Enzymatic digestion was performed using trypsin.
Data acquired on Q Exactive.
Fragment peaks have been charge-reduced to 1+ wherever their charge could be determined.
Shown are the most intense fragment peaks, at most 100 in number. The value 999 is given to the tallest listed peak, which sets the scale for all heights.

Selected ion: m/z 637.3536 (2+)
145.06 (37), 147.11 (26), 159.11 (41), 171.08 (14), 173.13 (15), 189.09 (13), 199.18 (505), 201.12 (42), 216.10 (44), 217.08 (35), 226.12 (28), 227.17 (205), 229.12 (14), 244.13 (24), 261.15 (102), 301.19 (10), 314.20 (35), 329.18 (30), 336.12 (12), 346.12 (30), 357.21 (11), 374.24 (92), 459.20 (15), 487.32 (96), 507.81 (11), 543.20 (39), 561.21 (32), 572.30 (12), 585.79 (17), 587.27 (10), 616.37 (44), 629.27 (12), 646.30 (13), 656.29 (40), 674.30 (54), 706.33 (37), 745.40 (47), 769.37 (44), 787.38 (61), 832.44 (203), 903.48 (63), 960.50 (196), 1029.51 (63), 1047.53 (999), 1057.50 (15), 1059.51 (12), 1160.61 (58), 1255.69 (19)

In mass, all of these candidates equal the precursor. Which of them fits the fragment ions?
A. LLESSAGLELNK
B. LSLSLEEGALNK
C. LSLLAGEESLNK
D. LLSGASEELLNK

Option D. Count of matched b and y ions: 7 for A, 7 for B, 7 for C and 14 for D.

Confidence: very strong, 99%
Assigned peaks:
- int SG, 145.06
- y1+, 147.11
- int LS-CO, 173.13
- int SE-CO, 189.09
- a2+, 199.18
- int LS, 201.12
- int SGA, 216.10
- int SE, 217.08
- b2+, 227.17
- y2-NH3+, 244.13
- y2+, 261.15
- b3+, 314.20
- int LSGA, 329.18
- int SEE, 346.12
- y3-NH3+, 357.21
- y3+, 374.24
- int SEEL, 459.20
- y4+, 487.32
- y11-NH3++, 572.30
- y5+, 616.37
- y6+, 745.40
- b8-H2O+, 769.37
- b8+, 787.38
- y7+, 832.44
- y8+, 903.48
- y9+, 960.50
- y10-H2O+, 1029.51
- y10+, 1047.53
- y11+, 1160.61